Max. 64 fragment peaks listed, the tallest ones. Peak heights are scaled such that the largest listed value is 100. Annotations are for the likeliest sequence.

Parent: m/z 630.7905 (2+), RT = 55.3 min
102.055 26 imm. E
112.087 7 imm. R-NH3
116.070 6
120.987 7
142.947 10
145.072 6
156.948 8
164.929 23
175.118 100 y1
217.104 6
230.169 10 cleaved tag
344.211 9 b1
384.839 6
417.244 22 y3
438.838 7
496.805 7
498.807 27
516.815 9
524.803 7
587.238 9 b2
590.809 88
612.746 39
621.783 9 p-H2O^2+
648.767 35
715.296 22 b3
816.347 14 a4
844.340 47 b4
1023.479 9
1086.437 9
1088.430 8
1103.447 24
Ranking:
  (tmt)-NY(ph)QELER [very strong, 98%]
Modifications: a TMT 6/10/11-plex tag on the N-terminus and phosphorylation on Y2 | Formula: C48[13C]4H83N13[15N]O20P | Protein: Selenoprotein M (Selenom, Q8VHC3) | Residues: 88-94 | Residues whose order the peaks leave open: L5-E6

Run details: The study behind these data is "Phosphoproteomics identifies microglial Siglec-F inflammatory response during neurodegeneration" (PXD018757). organism=Mus musculus. Conditions of this sample: method: TMT labelled, phosphopeptide enrichment, LC-MS/MS; extract: phosphotyrosine enrichment. Enzyme: trypsin. Frag. method: HCD.